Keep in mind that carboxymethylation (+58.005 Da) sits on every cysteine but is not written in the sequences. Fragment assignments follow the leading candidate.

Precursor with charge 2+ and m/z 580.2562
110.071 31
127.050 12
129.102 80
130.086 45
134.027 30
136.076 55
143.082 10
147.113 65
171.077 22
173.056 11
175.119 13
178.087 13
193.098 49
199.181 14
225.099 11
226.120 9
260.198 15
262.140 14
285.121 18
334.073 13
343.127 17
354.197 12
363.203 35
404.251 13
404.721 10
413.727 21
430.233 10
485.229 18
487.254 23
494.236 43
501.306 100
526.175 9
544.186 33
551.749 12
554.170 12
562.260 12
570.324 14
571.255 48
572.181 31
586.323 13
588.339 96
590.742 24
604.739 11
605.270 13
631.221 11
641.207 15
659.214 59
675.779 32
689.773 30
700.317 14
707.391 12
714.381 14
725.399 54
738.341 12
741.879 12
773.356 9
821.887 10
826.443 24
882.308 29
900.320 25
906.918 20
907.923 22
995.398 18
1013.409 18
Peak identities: [(147.113, "y1"), (260.198, "y2"), (404.251, "y4"), (501.306, "y5"), (588.339, "y6"), (725.399, "y7"), (363.203, "y7^2+"), (826.443, "y8"), (413.727, "y8^2+"), (494.236, "y9^2+"), (551.749, "y10^2+"), (173.056, "b2"), (334.073, "b3"), (572.181, "b5"), (659.214, "b6"), (900.320, "b9"), (1013.409, "b10"), (129.102, "y1-H2O"), (130.086, "y1-NH3"), (570.324, "y6-H2O"), (707.391, "y7-H2O"), (354.197, "y7-H2O^2+"), (404.721, "y8-H2O^2+"), (485.229, "y9-H2O^2+"), (554.170, "b5-H2O"), (641.207, "b6-H2O"), (882.308, "b9-H2O"), (995.398, "b10-H2O"), (544.186, "a5"), (631.221, "a6"), (571.255, "prec-H2O^2+"), (225.099, "internal-HS"), (110.071, "Imm-H")]
Proposed peptide: GDCTHSPGSLK [0.99]
Molecular formula: C46H74N14O19S; Bond coverage: 9 of 10; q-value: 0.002; Source protein: BPI fold-containing family A member 1 (BPIFA1, Q5XW65); Position in protein: 171-181; Species: Sus scrofa; Residues whose order the peaks leave open: G8-S9

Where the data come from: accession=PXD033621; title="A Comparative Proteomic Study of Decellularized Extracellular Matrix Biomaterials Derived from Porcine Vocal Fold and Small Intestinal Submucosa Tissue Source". The sample was sourced from Sus scrofa. Vocal fold dECM made by NaCl lysis, nuclease and isopropanol washes, then cryomilling. Lysates run as a single stacking gel band, reduced with DTT, alkylated with iodoacetic acid, trypsin digested. Nano-LC C18 3 h gradient, Orbitrap Fusion, HCD top speed. Sample conditions: material: vocal fold; treatment: decellularized. Digestion: trypsin. The instrument used was Orbitrap Fusion.